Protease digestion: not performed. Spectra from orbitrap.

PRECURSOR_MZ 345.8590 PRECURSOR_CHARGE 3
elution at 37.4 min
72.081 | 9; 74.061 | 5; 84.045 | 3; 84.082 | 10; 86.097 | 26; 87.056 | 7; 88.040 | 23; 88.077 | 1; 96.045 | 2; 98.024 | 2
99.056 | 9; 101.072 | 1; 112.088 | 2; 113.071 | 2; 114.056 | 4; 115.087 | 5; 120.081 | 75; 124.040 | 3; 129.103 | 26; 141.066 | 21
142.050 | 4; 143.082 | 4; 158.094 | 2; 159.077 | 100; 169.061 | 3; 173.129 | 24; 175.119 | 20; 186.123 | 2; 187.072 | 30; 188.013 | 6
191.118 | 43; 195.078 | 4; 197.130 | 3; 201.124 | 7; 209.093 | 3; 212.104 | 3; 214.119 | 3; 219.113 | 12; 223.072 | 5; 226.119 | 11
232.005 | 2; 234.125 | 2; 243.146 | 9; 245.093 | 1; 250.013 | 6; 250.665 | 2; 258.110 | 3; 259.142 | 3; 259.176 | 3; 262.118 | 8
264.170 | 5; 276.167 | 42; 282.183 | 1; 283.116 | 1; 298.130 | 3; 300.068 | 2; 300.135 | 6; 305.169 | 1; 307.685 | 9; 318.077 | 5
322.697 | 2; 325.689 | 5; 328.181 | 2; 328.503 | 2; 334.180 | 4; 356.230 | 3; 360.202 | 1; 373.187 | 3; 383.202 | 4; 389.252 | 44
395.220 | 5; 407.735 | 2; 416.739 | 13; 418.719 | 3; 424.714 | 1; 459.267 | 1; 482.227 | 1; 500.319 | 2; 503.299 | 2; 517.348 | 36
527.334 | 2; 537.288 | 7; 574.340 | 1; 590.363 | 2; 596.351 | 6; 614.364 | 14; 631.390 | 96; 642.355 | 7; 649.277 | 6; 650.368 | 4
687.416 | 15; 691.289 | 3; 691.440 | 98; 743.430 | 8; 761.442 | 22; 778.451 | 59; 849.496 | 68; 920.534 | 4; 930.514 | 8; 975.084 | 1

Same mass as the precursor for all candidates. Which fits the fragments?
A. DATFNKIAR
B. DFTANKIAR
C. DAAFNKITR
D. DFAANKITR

Option C, DAAFNKITR. How many b and y ions match? 4 for A, 2 for B, 10 for C and 7 for D.

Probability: 0.99
Peak annotations: {"immonium T": 74.061, "immonium K-NH3": 84.082, "immonium L/I": 86.097, "immonium N": 87.056, "a1": 88.040, "immonium R-NH3": 112.088, "int(AA-CO)": 115.087, "immonium F": 120.081, "int(AA)": 143.082, "y1-NH3": 158.094, "a2": 159.077, "b2-H2O": 169.061, "y1": 175.119, "y3-H2O 2+": 186.123, "b2": 187.072, "int(AF-CO)": 191.118, "int(AF)": 219.113, "int(FN-CO)": 234.125, "int(NK)": 243.146, "y4-NH3 2+": 250.665, "b3": 258.110, "y2-NH3": 259.142, "y4 2+": 259.176, "int(FN)": 262.118, "y2": 276.167, "y5-NH3 2+": 307.685, "int(NKI)": 356.230, "y3": 389.252, "y7-NH3 2+": 416.739, "y4-NH3": 500.319, "int(FNKI)": 503.299, "y4": 517.348, "y5-NH3": 614.364, "y5": 631.390, "y7": 849.496, "y8": 920.534}